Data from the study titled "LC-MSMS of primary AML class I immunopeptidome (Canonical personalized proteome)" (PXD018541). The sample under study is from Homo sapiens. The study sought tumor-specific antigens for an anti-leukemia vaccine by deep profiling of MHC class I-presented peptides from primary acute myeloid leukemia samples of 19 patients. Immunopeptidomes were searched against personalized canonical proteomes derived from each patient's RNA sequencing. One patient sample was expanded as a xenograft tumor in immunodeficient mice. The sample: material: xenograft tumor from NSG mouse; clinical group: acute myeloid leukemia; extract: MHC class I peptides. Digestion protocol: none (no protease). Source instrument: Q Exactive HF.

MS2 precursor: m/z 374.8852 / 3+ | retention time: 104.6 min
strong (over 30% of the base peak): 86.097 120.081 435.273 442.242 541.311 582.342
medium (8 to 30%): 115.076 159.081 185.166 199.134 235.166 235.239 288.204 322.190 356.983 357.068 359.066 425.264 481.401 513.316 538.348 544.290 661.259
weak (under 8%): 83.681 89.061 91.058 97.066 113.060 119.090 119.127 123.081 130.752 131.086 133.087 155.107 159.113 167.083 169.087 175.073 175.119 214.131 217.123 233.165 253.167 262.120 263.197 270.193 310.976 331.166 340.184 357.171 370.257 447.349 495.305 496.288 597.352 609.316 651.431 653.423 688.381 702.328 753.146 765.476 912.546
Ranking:
- GRLDVFLRF | 0.99
Modifications: none
Formula: C53H83N15O12
Calculated mass: 1121.6346 Da
Mass error: -0.7 ppm
Bond coverage: 5 of 8
Organism: Homo sapiens
Neutral mass: 1121.634 Da
Order not fixed by the main ion series: G1-R2, L3-D4, R8-F9
Ions assigned:
  86.097 Imm-L/I
  120.081 Imm-F
  155.107 b3-H2O^2
  214.131 b2
  270.193 internal RL
  322.190 y2
  435.273 y3
  442.242 b4
  513.316 a5
  541.311 b5
  582.342 y4
  688.381 b6